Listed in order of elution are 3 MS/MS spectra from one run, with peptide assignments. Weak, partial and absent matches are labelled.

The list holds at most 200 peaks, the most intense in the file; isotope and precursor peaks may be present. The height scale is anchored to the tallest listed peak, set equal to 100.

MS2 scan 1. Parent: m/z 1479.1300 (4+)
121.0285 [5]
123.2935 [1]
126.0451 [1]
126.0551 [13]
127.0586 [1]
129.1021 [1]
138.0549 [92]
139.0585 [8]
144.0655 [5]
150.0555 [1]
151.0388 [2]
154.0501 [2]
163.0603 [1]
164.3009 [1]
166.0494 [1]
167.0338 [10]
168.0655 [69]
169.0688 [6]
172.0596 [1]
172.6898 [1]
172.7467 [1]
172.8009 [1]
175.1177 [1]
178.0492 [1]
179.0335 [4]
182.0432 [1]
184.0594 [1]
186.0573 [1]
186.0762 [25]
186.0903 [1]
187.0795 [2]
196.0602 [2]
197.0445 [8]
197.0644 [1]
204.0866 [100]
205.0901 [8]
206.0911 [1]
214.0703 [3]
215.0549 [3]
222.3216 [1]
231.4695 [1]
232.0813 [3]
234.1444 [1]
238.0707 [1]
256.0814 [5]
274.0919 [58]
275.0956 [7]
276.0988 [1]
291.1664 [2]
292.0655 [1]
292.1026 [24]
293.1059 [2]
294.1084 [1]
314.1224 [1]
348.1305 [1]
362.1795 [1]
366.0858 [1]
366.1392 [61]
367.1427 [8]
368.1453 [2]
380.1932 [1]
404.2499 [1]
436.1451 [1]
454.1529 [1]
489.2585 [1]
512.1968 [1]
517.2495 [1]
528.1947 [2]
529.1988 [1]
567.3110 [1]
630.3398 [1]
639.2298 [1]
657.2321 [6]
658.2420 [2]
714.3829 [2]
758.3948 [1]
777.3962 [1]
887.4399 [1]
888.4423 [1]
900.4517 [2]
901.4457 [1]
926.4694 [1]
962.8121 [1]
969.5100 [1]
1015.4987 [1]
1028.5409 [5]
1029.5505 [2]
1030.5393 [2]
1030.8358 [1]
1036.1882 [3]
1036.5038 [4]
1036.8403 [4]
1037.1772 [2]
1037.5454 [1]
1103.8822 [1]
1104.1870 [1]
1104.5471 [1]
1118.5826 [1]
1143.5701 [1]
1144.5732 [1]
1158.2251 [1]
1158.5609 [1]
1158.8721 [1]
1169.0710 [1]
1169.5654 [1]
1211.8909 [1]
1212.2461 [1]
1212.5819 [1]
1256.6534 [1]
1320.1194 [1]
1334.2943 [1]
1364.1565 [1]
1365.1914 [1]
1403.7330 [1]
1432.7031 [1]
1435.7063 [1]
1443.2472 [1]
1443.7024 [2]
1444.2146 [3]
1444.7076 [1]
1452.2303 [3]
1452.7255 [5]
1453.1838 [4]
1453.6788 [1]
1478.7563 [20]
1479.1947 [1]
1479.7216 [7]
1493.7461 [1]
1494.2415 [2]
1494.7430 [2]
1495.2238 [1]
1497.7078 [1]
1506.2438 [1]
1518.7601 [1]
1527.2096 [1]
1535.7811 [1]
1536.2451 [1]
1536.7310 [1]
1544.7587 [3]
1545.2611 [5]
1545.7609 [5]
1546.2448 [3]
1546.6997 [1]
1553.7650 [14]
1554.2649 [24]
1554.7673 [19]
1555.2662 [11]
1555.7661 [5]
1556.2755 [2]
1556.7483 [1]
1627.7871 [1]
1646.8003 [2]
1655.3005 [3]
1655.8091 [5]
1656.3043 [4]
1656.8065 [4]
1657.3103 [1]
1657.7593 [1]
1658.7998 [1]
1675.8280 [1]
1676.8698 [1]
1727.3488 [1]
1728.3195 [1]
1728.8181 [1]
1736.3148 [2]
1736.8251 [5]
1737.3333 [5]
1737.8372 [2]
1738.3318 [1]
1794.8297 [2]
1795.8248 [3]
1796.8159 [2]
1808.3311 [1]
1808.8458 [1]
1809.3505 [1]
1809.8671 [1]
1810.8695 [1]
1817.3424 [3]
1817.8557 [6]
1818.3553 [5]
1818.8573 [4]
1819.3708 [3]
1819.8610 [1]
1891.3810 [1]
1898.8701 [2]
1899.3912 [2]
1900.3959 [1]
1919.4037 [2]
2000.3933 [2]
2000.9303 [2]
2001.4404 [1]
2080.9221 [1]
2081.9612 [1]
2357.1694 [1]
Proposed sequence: ELHHLQEQNVSNAFLDKGEFYIGSK plus an N-glycan near 3010 Da; its composition is open [probable]
Neutral mass: 5912.491 Da
Annotated peaks: HexNAc (204.0866), HexNAc fragment (138.0549), HexNAc-2H2O (168.0655), HexHexNAc (366.1392), HexNAc-H2O (186.0762), Y1++ 13C (1554.2649), Y1++ 13C2 (1554.7673), Y1++ (1553.7650), Y1++ 13C3 (1555.2662), HexHexNAc 13C (367.1427), HexNAc 13C (205.0901), HexNAc fragment 13C (139.0585), HexNAc-2H2O 13C (169.0688), Y4++ 13C (1817.8557), Y0++ 13C (1452.7255), HexNAc fragment (144.0655), y9 (1028.5409), Y3++ 13C (1736.8251), Y2++ 13C (1655.8091), Y3++ 13C2 (1737.3333), Y4++ 13C2 (1818.3553), Y2++ 13C2 (1656.3043), Y4++ 13C3 (1818.8573), Y2++ 13C3 (1656.8065), Y2++ (1655.3005), Y0++ (1452.2303), Y4++ (1817.3424), Y3++ (1736.3148), y9 13C (1029.5505), Hex2HexNAc (528.1947), HexNAc-H2O 13C (187.0795), y8 (900.4517), Y3++ 13C3 (1737.8372), HexHexNAc 13C2 (368.1453), y3 (291.1664), y6 (714.3829), y10 (1143.5701), y4 (404.2499), Y2+Fuc++ (1728.3195), b6 (758.3948), b20++ 13C (1169.5654), y5 (567.3110), Y2+Fuc++ 13C (1728.8181), b4 (517.2495), y15 (1675.8280), b20++ (1169.0710), HexNAc 13C2 (206.0911), y11 (1256.6534), HexHexNAcFuc (512.1968), y10 13C (1144.5732), y12 (1403.7330), Hex2HexNAc 13C (529.1988), y1-H2O (129.1021), a4 (489.2585)

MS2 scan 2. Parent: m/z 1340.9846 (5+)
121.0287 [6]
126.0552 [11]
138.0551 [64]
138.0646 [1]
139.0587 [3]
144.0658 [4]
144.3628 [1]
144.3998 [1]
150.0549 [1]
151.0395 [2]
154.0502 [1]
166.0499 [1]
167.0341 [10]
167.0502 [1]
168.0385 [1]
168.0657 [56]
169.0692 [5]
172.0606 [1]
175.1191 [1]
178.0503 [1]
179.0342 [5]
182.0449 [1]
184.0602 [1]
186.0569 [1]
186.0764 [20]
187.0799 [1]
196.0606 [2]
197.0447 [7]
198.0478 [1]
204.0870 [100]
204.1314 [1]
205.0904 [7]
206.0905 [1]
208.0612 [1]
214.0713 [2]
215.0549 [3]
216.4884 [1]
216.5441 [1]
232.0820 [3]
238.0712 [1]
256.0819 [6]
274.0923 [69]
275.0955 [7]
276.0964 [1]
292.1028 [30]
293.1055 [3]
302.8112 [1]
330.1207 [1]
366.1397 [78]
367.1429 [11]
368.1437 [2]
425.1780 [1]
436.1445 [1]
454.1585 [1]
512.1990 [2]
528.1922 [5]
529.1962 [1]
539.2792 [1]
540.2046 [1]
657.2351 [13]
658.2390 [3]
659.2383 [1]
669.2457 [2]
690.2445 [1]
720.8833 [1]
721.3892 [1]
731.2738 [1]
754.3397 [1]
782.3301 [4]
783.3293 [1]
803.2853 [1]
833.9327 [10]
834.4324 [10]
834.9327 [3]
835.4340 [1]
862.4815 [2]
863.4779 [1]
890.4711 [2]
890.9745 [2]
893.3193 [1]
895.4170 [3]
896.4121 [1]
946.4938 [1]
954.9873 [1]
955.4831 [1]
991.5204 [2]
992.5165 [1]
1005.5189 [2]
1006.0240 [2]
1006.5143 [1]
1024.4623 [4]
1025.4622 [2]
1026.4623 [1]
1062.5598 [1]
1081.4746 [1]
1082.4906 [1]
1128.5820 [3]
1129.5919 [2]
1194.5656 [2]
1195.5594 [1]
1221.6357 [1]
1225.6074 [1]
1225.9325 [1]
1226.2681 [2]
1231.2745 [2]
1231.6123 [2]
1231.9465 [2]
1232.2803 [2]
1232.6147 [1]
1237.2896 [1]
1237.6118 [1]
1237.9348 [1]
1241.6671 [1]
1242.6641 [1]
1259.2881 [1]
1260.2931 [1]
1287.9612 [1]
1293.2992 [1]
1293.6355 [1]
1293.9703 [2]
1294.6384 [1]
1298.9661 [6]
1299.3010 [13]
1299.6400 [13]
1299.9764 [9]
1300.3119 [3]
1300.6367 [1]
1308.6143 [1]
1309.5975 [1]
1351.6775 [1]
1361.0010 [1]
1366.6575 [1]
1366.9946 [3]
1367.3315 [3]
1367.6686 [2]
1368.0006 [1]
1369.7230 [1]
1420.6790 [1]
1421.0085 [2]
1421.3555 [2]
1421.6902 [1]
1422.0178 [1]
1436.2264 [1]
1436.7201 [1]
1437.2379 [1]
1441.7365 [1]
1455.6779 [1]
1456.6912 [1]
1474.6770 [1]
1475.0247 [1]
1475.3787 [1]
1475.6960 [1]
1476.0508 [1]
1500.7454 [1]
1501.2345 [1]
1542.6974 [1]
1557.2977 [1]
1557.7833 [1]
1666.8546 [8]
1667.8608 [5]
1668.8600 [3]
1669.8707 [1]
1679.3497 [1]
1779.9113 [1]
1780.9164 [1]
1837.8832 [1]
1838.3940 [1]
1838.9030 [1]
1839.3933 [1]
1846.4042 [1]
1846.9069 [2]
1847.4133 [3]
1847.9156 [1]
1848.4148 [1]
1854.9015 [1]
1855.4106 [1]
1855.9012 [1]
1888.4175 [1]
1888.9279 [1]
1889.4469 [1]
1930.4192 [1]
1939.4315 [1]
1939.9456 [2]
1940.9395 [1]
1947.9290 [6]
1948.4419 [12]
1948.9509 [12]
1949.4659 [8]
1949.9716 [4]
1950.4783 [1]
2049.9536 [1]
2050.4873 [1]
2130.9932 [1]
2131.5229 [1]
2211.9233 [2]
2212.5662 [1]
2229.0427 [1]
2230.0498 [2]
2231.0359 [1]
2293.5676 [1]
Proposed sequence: ADTHDEILEGLNFN[Glycan:HexNAc5Hex6Fuc1NeuAc3]LTEIPEAQIHEGFQELLR at M+2 [probable]
Modifications: an N-glycan of composition HexNAc5Hex6Fuc1NeuAc3 on N14
Calculated mass: 6697.8745 Da
Matched intensity: 76%
From protein: Alpha-1-antitrypsin (SERPINA1, P01009)
Protein positions: 94-125
Neutral mass: 6699.887 Da (M+2 peak)
Annotated peaks: HexNAc (204.0870), HexHexNAc (366.1397), NeuAc-H2O (274.0923), HexNAc fragment (138.0551), HexNAc-2H2O (168.0657), NeuAc (292.1028), HexNAc-H2O (186.0764), Y1+++ 13C2 (1299.6400), Y1+++ 13C (1299.3010), HexHexNAcNeuAc (657.2351), HexHexNAc 13C (367.1429), y14++ (833.9327), y14++ 13C (834.4324), Y1+++ 13C3 (1299.9764), y14 (1666.8546), HexNAc 13C (205.0904), NeuAc-H2O 13C (275.0955), Y1+++ (1298.9661), y14 13C (1667.8608), HexNAc-2H2O 13C (169.0692), Hex2HexNAc (528.1922), HexNAc fragment (144.0658), b7 (782.3301), b9 (1024.4623), y14++ 13C2 (834.9327), HexNAc fragment 13C (139.0587), Y2+++ 13C2 (1367.3315), b8 (895.4170), HexHexNAcNeuAc 13C (658.2390), NeuAc 13C (293.1055), Y2+++ 13C (1366.9946), y14 13C2 (1668.8600), y9 (1128.5820), y17++ 13C (1006.0240), Y2+++ 13C3 (1367.6686), y15++ (890.4711), Y0+++ 13C (1231.6123), y15++ 13C (890.9745), Y0+++ 13C3 (1232.2803), y7 (862.4815), y17++ (1005.5189), b9 13C (1025.4622), b11 (1194.5656), b6 (669.2457), HexHexNAc 13C2 (368.1437), Y0+++ 13C2 (1231.9465), HexHexNAcFuc (512.1990), y8 (991.5204), Y0+++ (1231.2745), y9 13C (1129.5919), HexNAc-H2O 13C (187.0799), b12 (1308.6143), b5 (540.2046), y16++ (954.9873), b10 (1081.4746), y10 (1241.6671), b7 13C (783.3293), y7 13C (863.4779), y1 (175.1191), b13 13C (1456.6912), b13 (1455.6779), Y2+++ (1366.6575), Hex2HexNAc 13C (529.1962), NeuAc-H2O 13C2 (276.0964), b11 13C (1195.5594), y14++ 13C3 (835.4340), b9 13C2 (1026.4623), y8 13C (992.5165), y10 13C (1242.6641), y14 13C3 (1669.8707), HexHexNAcNeuAc 13C2 (659.2383), y16++ 13C (955.4831), PEAQI internal (539.2792), a7 (754.3397)

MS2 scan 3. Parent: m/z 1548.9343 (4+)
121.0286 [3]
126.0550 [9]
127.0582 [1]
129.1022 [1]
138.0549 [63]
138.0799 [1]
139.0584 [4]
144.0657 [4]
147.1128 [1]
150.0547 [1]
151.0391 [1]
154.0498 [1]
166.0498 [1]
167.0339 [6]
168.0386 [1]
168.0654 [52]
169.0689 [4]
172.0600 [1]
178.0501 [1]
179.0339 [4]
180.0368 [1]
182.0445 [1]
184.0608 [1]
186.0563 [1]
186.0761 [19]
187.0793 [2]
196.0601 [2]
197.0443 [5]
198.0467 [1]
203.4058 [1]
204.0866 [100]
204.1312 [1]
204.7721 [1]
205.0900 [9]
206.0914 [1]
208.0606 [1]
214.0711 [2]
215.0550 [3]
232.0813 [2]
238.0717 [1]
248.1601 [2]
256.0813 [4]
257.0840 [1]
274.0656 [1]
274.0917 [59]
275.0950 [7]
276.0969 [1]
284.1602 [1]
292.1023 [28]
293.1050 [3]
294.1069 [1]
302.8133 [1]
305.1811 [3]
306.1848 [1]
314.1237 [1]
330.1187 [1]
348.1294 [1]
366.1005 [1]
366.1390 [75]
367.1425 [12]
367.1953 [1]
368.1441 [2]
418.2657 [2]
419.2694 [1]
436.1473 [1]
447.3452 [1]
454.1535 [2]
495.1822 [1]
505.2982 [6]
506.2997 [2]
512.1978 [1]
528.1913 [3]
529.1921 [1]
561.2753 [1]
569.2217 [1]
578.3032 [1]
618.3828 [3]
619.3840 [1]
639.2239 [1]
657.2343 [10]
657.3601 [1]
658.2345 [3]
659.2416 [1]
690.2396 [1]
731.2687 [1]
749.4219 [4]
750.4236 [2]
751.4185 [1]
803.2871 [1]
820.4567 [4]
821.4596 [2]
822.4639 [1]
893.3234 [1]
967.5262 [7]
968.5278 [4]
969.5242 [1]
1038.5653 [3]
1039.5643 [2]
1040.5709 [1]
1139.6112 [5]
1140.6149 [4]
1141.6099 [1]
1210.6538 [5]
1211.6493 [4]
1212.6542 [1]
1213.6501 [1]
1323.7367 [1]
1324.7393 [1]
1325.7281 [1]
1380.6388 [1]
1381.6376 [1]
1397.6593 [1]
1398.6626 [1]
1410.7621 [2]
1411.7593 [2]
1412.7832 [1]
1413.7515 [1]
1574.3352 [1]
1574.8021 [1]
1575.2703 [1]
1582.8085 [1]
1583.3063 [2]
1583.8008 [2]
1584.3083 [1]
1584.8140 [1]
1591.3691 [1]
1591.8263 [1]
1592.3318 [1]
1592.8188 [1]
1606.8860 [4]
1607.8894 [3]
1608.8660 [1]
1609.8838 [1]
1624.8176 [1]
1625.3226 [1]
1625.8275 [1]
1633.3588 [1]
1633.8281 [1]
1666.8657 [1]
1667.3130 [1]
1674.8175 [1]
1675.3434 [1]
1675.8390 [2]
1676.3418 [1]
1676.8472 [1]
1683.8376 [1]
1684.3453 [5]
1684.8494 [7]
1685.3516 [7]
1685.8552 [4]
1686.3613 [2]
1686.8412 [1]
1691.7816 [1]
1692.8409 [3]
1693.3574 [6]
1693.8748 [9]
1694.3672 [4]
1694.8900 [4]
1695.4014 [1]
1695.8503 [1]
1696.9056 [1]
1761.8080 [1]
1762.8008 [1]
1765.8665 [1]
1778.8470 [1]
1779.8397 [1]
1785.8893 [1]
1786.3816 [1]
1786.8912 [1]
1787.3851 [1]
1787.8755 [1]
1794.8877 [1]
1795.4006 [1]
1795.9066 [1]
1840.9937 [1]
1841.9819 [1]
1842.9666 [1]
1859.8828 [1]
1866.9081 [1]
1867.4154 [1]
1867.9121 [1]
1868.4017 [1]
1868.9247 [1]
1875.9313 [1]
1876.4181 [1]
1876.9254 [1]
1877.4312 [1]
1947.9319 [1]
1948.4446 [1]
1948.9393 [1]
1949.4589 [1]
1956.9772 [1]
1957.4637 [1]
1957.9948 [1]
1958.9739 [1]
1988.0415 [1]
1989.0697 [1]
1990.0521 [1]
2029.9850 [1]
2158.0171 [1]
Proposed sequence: not identified
Neutral mass: 6191.708 Da

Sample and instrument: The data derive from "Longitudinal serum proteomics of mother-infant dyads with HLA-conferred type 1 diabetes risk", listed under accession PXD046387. Sample organism: Homo sapiens. Sample details: material: serum; clinical group: HLA-conferred type 1 diabetes risk; time: time of delivery. Enzyme used for proteolysis: trypsin. For these measurements the instrument was Q Exactive HF and fragmentation was done by HCD.